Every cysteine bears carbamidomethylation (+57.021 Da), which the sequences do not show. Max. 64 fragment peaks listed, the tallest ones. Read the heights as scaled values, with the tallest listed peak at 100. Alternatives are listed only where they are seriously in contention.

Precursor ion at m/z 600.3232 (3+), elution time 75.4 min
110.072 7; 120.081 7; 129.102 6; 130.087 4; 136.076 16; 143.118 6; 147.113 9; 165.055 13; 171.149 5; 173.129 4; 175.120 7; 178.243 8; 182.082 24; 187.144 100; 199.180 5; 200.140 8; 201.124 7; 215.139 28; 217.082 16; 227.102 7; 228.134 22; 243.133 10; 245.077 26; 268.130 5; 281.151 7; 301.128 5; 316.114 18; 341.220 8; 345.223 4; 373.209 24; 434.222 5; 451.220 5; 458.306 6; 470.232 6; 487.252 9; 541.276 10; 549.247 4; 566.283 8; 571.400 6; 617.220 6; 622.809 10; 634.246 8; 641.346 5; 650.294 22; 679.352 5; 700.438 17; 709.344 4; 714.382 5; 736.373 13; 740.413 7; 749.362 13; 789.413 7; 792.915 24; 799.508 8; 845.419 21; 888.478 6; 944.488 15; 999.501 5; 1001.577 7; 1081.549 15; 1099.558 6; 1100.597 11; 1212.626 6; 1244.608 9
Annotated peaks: a(2) 187.144, b(2) 215.139, y(13)^2+ 792.915, y(3) 373.209, int. LN 228.134, y(7) 845.419, imm Y 136.076, y(9) 1081.549, y(8) 944.488, y(12)^2+ 736.373, y(10)^2+ 622.809, y(9)^2+ 541.276, y(10) 1244.608, y(4) 487.252, y(1) 147.113, int. LLN 341.220, int. LN-CO 200.140, imm H 110.072, int. PE 227.102, y(1)-H2O 129.102, y(6) 714.382, int. YH 301.128, y(11)^2+ 679.352, y(1)-NH3 130.087
Peptide: TLLNIYHVMQVNPEK [near certain]
PTMs: none | Calculated monoisotopic mass: 1797.9447 Da | Precursor error: +1.7 ppm | Residues whose order the peaks leave open: T1-L2, Q10-V11, P13-E14
Further peaks fit a co-eluting peptide: VGDEVEIIGLR (2+, m/z 600.33): y(1) 175.120, y(3) 345.223, y(4) 458.306, y(6) 700.438, y(7) 799.508, y(10) 1100.597

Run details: Organism: Moorella thermoacetica ATCC 39073. The proteins were cleaved with trypsin. Fragmentation was carried out by HCD, with Orbitrap Fusion Lumos as the instrument.